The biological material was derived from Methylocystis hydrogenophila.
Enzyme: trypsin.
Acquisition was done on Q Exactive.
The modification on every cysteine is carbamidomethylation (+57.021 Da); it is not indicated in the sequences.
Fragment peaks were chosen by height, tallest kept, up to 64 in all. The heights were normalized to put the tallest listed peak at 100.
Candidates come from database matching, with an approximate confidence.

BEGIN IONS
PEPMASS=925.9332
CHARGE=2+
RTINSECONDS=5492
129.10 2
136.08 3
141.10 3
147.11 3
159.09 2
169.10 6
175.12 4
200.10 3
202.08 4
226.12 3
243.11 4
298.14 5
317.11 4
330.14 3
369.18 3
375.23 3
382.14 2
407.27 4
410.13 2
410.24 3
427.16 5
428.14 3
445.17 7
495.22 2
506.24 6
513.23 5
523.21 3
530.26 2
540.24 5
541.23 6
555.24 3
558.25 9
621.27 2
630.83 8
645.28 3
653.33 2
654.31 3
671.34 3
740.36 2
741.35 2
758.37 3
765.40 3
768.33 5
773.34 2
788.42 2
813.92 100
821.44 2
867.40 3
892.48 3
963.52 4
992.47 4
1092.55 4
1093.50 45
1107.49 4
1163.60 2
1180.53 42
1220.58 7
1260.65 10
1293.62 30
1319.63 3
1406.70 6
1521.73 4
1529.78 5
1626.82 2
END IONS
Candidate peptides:
1) GANSDILSPEVFDEMAR: 99%
Elemental formula: C78H123N21O29S
Precursor mass error: +0.1 ppm
Neutral mass: 1849.852 Da
Fragment ions:
ion	m/z
y_9	1093.50
y_10	1180.53
y_11	1293.62
b_6	558.25
b_5	445.17
y_12	1406.70
y_4	506.24
b_6-NH3	541.23
b_6-H2O	540.24
b_5-H2O	427.16
y_6	768.33
internal NSD	317.11
y_1	175.12
internal NS	202.08
y_13	1521.73
b_3	243.11
b_5-NH3	428.14
b_7-NH3	654.31
y_7	867.40
b_4	330.14
b_7	671.34
b_8	758.37
a_6	530.26
b_8-NH3	741.35
b_8-H2O	740.36
b_7-H2O	653.33
y_5	621.27